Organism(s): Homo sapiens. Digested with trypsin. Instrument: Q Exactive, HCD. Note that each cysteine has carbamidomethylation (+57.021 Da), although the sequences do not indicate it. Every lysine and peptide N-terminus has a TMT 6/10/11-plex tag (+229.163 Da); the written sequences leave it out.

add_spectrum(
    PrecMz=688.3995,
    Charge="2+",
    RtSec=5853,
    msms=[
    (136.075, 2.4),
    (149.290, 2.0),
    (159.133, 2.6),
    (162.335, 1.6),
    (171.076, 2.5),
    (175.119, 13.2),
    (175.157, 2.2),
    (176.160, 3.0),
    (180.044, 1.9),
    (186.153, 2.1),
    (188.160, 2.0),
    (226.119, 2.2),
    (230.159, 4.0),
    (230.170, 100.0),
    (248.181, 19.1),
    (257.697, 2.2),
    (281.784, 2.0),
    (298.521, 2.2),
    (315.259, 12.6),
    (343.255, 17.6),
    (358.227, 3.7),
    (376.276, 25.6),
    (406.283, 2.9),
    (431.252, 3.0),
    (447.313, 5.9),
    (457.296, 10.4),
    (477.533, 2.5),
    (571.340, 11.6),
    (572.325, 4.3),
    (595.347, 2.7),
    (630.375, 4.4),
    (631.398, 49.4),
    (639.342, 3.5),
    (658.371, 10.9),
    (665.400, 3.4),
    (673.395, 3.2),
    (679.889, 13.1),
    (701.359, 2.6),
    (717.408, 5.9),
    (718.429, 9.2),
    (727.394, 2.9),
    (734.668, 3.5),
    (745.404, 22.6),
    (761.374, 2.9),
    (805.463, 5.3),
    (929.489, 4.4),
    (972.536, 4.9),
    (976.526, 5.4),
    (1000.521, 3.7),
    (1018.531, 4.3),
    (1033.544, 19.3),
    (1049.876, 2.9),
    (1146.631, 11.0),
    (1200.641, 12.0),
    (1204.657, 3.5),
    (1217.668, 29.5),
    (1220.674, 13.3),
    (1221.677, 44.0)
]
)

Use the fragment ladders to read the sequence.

At charge 2+, a precursor m/z of 688.3995 gives a neutral mass of 1374.784 Da.

y ladder, read from the C-terminal end, beginning with water plus a proton (19.018):
y1 376.276: +357.258 = K(+229.16)
y2 447.313: +71.037 = A
y4 631.398: +184.085 = a gap, perhaps P + S
y5 718.429: +87.031 = S
y6 805.463: +87.034 = S
y8 976.526: +171.063 = a gap, perhaps G + N
y9 1033.544: +57.018 = G
Final y -> MH+: 342.25 = L/I with the terminal +229.16

We read the b series from the N-terminus, starting from a proton (1.007):
b1 343.255: +342.248 = L/I with the terminal +229.16
b 457.296: +114.041 = maybe N, or G + G
b 571.340: +114.044 = N
b 658.371: +87.031 = S
b 745.404: +87.033 = S
b 929.489: +184.085 = a gap, perhaps P + S
b 1000.521: +71.032 = A
Step from the final b ion to the whole peptide (MH+ - H2O): 357.26 = K(+229.16)

Between the cleavages of b 457.296 and y 976.526, by the precursor mass: 57.02 = G

So far the sequence reads LGGNSS{184.085}AK, with masses in place of the unread parts. Any L could be I.

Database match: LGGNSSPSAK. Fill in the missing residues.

PS weighs 184.085, for the gap of 184.085.
Peptide mass: 1374.787 Da (calculated).

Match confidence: firm, 99%
Peak assignments:
ion	m/z
y_1	376.276
y_2	447.313
y_4	631.398
y_5	718.429
y_6	805.463
y_8	976.526
y_9	1033.544
b_1	343.255
b_3	457.296
b_4	571.340
b_5	658.371
b_6	745.404
b_8	929.489
b_9	1000.521
b_6-H2O	727.394
a_1	315.259
a_5	630.375
a_6	717.408
a_9	972.536
precursor-NH3++	679.889
cleaved tag	230.170